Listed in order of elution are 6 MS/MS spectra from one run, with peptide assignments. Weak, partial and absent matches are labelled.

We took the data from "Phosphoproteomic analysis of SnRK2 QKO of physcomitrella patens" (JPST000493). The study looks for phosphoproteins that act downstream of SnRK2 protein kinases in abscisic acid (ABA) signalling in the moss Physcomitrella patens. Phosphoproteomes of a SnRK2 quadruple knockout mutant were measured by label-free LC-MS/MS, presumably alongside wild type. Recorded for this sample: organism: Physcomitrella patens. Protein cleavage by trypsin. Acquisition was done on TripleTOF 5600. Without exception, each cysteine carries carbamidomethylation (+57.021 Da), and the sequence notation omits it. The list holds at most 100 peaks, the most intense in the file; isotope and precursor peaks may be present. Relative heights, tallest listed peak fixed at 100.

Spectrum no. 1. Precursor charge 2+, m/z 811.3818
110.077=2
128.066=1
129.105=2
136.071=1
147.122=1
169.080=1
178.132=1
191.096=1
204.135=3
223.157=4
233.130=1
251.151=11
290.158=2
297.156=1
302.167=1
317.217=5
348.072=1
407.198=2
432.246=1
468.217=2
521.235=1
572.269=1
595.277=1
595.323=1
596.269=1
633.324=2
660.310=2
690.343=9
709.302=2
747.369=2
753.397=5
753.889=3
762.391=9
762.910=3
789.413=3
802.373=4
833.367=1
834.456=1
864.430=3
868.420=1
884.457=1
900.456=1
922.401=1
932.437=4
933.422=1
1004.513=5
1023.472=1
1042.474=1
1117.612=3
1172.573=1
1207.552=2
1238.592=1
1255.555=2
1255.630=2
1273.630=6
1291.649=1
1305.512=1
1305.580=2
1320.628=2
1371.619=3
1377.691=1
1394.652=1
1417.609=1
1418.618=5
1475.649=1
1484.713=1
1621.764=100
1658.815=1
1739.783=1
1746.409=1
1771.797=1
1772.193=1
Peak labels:
1621.764  precursor
251.151  b2
690.343  y7
762.391  precursor-H3PO4^2+
1273.630  y13-H3PO4
1418.618  b13
1004.513  y10
317.217  y3
802.373  precursor-H2O^2+
932.437  b8
223.157  a2
1371.619  y13
789.413  y8
204.135  y2
633.324  y6
833.367  b7
432.246  y4
834.456  b8-H3PO4
900.456  y9-NH3
1377.691  b14-H3PO4
1475.649  b14
1484.713  y14
Proposed peptide: HLSS(ph)LSQVGNSDIGK
Chance of being right: 0.60
Competing matches: HLS(ph)SLSQVGNSDIGK [0.40]
The site of the modification is ambiguous.

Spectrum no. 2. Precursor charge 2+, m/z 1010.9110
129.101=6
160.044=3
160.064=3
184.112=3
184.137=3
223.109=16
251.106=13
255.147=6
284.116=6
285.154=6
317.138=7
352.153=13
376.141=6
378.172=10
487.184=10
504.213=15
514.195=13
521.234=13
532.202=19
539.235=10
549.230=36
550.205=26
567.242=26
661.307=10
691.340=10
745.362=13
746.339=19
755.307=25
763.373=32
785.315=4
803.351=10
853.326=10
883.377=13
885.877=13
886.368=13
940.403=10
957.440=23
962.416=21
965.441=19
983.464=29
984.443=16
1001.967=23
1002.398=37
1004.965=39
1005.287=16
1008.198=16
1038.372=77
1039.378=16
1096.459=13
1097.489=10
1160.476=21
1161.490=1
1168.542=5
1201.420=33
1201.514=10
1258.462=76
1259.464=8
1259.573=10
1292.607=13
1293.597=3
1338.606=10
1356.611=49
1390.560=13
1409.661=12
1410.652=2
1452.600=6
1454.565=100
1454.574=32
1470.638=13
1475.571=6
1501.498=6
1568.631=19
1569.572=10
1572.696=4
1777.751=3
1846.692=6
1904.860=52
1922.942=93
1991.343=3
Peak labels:
1038.372  y8
1258.462  y10
1356.611  y12-H3PO4
1002.398  precursor-NH3^2+
549.230  b5-H2O
1201.420  y9
763.373  b7
1454.574  y12
983.464  b9
550.205  b5-NH3
567.242  b5
755.307  y6-H3PO4
1160.476  y10-H3PO4
965.441  b9-H2O
746.339  b7-NH3
1568.631  y13
223.109  a2
1039.378  y8 isotope
745.362  b7-H2O
883.377  y7-H3PO4
251.106  b2
352.153  b3
885.877  y15^2+
1470.638  y13-H3PO4
940.403  y8-H3PO4
803.351  b8-NH3
1259.573  y11-H3PO4
1569.572  b14
1259.464  y10 isotope
1846.692  b16
1168.542  b11
1161.490  y10-H3PO4 isotope
Proposed peptide: SYTTNPVGYGQSS(ph)M(ox)NYR
Chance of being right: 0.75
Competing matches: SYTTNPVGYGQS(ph)SM(ox)NYR [0.25]
The site of the modification is ambiguous.

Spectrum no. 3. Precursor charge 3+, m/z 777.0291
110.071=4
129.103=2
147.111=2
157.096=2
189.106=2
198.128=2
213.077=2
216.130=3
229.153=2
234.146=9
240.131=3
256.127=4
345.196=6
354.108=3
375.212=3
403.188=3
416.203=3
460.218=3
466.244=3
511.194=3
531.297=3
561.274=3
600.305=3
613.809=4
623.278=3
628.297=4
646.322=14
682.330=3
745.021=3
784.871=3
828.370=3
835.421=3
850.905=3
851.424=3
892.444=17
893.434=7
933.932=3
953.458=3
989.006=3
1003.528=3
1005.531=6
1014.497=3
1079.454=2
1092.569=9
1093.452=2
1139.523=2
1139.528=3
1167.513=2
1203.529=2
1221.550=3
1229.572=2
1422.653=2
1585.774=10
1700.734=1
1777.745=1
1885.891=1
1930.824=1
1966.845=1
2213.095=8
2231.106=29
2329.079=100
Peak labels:
2329.079  precursor
892.444  y9
646.322  b6-H3PO4
1585.774  y16
234.146  y2
1092.569  y11
1005.531  y10
110.071  H immonium
256.127  b3-H3PO4
216.130  y2-H2O
784.871  b16-H3PO4^2+
850.905  y17^2+
354.108  b3
531.297  b5-H3PO4
835.421  y8
1139.528  b11-H3PO4
129.103  y1-H2O
147.111  y1
1777.745  b17-NH3
Proposed peptide: S(ph)VSFKDPASTHSLGGDQTSISK
Chance of being right: 0.60
Competing matches: SVS(ph)FKDPASTHSLGGDQTSISK [0.30]
The site of the modification is ambiguous.

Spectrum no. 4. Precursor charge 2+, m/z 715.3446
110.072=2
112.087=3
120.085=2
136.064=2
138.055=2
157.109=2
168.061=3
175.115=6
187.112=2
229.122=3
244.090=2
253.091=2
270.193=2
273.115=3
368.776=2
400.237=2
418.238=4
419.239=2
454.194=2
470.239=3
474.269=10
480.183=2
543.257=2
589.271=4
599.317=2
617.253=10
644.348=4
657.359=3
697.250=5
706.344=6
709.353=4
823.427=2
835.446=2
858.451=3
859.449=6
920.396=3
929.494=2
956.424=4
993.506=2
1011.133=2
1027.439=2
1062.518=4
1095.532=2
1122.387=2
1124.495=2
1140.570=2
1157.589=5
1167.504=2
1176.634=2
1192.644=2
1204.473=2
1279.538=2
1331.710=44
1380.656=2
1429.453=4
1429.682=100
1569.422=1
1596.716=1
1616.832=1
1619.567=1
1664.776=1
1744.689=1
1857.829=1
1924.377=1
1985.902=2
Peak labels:
1429.682  precursor
474.269  y4
706.344  precursor-H2O^2+
1157.589  b11-H3PO4
644.348  b6-H3PO4
956.424  b8
1062.518  y10-H3PO4
858.451  b8-H3PO4
112.087  R-NH3 immonium
273.115  y2-NH3
929.494  b9-H3PO4
270.193  b2
835.446  y7
157.109  y1-H2O
993.506  y9
1140.570  b10
Proposed peptide: RLS(ph)GTFVDAIDR
Chance of being right: 0.95
Order not fixed by the main ion series: R1-L2, G4-T5, F6-D8, A9-I10, D11-R12

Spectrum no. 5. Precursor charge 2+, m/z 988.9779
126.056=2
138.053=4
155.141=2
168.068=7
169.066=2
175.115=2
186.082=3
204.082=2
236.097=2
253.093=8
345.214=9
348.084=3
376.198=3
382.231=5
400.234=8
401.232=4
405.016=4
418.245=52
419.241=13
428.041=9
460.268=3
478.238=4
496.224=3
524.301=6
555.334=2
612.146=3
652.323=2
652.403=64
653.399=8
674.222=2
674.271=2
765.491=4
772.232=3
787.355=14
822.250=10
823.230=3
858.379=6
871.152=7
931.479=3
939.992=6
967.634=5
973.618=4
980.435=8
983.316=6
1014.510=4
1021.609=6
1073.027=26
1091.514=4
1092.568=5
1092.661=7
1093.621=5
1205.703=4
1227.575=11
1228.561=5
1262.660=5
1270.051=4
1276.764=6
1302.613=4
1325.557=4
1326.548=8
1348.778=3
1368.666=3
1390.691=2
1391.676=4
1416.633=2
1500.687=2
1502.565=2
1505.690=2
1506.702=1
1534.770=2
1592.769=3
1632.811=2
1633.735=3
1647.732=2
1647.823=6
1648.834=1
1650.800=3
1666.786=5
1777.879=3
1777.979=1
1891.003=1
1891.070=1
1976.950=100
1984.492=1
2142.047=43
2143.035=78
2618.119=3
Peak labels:
1976.950  precursor
652.403  y6
787.355  b8-H3PO4
1227.575  b13-H3PO4
345.214  y3
1092.661  y11
1276.764  y13
858.379  b9-H3PO4
939.992  precursor-H3PO4^2+
1021.609  y10
1325.557  b13
765.491  y7
1205.703  y12
612.146  b5-H2O
772.232  b7
1534.770  b16-H3PO4
Proposed peptide: S(ph)SNNM(ox)AAIANAALPPLPTK
Chance of being right: 0.85
Order not fixed by the main ion series: S1-A6, N10-A12, P14-L16, P17-K19

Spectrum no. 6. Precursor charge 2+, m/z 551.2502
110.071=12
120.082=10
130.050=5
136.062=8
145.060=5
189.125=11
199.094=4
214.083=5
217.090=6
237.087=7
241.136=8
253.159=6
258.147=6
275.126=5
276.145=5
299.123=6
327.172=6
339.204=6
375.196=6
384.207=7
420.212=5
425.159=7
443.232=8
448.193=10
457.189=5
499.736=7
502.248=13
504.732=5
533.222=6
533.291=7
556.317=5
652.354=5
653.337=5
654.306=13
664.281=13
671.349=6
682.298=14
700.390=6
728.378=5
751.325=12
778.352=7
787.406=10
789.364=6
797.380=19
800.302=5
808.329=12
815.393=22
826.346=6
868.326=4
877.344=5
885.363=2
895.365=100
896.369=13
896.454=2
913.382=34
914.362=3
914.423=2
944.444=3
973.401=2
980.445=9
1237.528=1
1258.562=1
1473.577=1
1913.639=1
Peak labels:
895.365  b9-H2O
913.382  b9
815.393  b9-H3PO4
682.298  b6
896.369  b9-H2O isotope
664.281  b6-H2O
654.306  a6
751.325  b7-H2O
808.329  b8-H2O
189.125  y2
448.193  b9-H2O^2+
425.159  b3
533.291  y6
384.207  b4-H3PO4
258.147  y3-H2O
671.349  b7-H3PO4
327.172  b3-H3PO4
826.346  b8
728.378  b8-H3PO4
504.732  b10-H2O^2+
145.060  int GS
420.212  y5
457.189  b9^2+
Proposed peptide: TRS(ph)GSISGSIG
Chance of being right: 0.80
Competing matches: T(ph)RSGSISGSIG [0.15]
The site of the modification is ambiguous.